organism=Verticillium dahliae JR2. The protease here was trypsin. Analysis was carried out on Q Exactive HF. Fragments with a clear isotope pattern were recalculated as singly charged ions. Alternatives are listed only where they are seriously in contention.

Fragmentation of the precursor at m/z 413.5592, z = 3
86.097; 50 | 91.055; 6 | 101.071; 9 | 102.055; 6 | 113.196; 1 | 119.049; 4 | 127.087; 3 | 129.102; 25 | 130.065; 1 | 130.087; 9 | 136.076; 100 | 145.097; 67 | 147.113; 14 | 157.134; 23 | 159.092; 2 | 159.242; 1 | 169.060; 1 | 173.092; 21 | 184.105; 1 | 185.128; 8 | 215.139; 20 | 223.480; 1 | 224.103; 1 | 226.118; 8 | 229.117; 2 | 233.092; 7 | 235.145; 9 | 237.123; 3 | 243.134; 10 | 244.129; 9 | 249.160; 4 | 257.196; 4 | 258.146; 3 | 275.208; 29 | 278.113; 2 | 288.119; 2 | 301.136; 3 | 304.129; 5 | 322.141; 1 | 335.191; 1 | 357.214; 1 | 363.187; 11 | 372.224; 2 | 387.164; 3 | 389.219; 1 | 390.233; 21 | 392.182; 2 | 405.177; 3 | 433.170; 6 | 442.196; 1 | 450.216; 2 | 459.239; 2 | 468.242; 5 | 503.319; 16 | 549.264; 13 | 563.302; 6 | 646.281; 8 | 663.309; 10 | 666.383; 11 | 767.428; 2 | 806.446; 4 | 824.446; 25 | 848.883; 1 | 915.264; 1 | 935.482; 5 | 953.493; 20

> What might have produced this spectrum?
TAIEGTYIDKK
Conf.: 99%

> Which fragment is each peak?
136.076 is imm. Y | 145.097 is a2 | 86.097 is imm. L/I | 275.208 is y2 | 824.446 is y7 | 129.102 is y1-H2O | 157.134 is internal-AI-CO | 390.233 is y3 | 173.092 is b2 | 215.139 is internal-IE-CO | 953.493 is y8 | 503.319 is y4 | 147.113 is y1 | 666.383 is y5 | 243.134 is internal-IE | 130.087 is y1-NH3 | 244.129 is internal-DK | 185.128 is internal-AI | 102.055 is imm. E | 304.129 is internal-GTY-H2O | 935.482 is y8-H2O | 468.242 is y8-H2O++ | 257.196 is y2-H2O | 806.446 is y7-H2O | 372.224 is y3-H2O | 288.119 is internal-EGT | 767.428 is y6 | 229.117 is internal-ID | 392.182 is internal-YID | 322.141 is internal-GTY | 357.214 is internal-IDK

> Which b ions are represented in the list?
b2.

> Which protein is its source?
Small ribosomal subunit protein uS17 N-terminal domain-containing protein (BJF96_g4375, A0A2J8F4N5), residues 51 to 61.

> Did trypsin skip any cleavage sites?
The missed-cleavage count is 1, with no cut after K10.